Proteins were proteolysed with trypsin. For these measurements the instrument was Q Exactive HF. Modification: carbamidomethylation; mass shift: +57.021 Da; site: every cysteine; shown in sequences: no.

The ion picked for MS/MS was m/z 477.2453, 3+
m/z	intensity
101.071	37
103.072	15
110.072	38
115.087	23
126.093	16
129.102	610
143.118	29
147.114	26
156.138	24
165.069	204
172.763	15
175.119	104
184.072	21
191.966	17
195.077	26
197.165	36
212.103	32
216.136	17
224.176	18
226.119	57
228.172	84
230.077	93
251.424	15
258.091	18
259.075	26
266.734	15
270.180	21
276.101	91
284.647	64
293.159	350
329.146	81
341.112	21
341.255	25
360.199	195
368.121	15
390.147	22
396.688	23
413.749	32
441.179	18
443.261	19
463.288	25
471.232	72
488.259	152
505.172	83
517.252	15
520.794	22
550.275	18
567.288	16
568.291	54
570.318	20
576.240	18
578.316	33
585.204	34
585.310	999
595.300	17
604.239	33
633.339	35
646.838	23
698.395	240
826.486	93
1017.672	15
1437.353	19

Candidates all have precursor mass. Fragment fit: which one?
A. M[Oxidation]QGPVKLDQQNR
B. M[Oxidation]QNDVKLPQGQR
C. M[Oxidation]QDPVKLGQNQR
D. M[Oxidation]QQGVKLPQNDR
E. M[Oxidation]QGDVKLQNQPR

B (M[Oxidation]QNDVKLPQGQR). The b and y ions that match come to 2 for A, 14 for B, 2 for C, 2 for D and 2 for E.

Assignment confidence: 99%
Fragment assignments: y1 = 175.119 | y3 = 360.199 | y4 = 488.259 | y5 = 585.310 | y5^2 = 293.159 | y6 = 698.395 | y7 = 826.486 | y7^2 = 413.749 | y8^2 = 463.288 | y9^2 = 520.794 | b2 = 276.101 | b3 = 390.147 | b4 = 505.172 | b5 = 604.239 | y4-NH3 = 471.232 | y5-NH3 = 568.291 | y5-NH3^2 = 284.647 | y11-NH3^2 = 633.339 | b2-CH4SO = 212.103 | b2-H2O = 258.091 | b2-NH3 = 259.075 | int(PQ) = 226.119 | int(VK) = 228.172 | int(ND) = 230.077 | int(NDV) = 329.146 | int(VKL) = 341.255 | Imm-Q = 101.071